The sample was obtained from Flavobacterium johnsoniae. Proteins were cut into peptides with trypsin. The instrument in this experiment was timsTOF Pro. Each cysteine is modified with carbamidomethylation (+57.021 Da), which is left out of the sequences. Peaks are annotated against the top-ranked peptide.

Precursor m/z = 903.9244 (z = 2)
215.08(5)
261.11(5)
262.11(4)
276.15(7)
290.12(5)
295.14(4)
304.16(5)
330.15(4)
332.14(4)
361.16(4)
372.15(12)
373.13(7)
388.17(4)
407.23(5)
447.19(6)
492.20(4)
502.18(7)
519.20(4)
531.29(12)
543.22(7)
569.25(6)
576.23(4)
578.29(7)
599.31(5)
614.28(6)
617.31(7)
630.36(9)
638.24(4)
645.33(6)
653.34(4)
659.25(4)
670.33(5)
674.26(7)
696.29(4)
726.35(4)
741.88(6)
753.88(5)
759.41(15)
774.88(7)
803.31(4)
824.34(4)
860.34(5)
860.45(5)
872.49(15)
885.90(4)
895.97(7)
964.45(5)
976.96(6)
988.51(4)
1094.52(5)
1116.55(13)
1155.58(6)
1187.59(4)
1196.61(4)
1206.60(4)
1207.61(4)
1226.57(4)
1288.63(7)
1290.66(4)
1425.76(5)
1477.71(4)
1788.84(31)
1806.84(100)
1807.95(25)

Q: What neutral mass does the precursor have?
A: Multiplying (m/z − 1.00728) by 2 gives a neutral mass of 1805.834 Da.

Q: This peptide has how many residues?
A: The peptide is 16 residues long.

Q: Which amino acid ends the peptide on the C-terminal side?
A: Arginine, i.e. R.

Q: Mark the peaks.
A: y2 304.16, y4 531.29, y5 630.36, y6 759.41, y7 872.49, y9 1116.55, y10 1187.59, y11 1288.63, b4 388.17, b5 519.20, b5-17 502.18, b7-17 674.26, b8-17 803.31, precursor 1806.84

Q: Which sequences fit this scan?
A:
1. QMAGMTAEDLEVLNER [high]

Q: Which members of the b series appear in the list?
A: b4 and b5.